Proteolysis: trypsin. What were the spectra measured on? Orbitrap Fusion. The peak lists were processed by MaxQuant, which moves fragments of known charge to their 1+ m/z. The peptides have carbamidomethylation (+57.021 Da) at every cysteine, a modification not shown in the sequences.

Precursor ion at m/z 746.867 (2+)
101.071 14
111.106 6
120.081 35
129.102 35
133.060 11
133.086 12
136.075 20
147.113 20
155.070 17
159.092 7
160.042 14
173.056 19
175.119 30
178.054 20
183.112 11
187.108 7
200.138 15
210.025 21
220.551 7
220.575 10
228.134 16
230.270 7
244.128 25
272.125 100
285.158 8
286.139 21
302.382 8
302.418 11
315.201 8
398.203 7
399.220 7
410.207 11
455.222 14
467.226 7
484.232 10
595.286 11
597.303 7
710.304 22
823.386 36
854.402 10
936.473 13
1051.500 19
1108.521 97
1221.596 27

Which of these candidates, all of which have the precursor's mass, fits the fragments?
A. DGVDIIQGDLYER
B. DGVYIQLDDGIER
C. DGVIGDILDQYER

DGVIGDILDQYER, option C.

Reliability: secure, 99%
Fragment matches: imm Q (101.071), imm Y (136.075), b2 (173.056), y1 (175.119), a3 (244.128), b3 (272.125), int. IGD (286.139), int. IGDI (399.220), y3 (467.226), y4 (595.286), y5 (710.304), y6 (823.386), y7 (936.473), y8 (1051.500), y9 (1108.521), y10 (1221.596)